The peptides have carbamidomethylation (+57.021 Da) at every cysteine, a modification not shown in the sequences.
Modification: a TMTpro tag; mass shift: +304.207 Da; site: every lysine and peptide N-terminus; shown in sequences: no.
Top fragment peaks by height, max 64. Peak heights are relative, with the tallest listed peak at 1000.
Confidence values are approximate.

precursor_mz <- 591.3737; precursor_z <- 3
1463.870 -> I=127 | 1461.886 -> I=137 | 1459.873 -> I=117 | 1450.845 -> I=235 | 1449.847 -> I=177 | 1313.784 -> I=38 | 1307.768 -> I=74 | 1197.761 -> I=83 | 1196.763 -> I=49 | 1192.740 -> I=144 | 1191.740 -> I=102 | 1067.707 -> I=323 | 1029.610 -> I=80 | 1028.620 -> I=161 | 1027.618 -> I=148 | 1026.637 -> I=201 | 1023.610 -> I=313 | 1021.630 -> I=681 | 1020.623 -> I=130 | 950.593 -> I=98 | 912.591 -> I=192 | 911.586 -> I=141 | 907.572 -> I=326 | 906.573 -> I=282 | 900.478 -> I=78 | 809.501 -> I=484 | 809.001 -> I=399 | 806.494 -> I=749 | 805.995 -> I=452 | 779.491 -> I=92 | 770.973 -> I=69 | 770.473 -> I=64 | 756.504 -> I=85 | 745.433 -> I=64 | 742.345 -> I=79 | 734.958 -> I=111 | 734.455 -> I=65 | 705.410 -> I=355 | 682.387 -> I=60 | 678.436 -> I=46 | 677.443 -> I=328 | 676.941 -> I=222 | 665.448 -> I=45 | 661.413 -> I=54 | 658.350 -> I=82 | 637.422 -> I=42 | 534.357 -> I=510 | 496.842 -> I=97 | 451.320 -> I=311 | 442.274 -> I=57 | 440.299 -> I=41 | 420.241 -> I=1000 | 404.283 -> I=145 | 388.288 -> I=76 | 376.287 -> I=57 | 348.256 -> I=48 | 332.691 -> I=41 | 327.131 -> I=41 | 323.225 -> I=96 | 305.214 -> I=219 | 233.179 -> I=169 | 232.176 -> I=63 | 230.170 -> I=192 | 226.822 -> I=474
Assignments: nothing assigned
Sequence: none found
Precursor neutral mass: 1771.099 Da

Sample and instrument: Digestion was done with trypsin. Instrument | Orbitrap Fusion Lumos.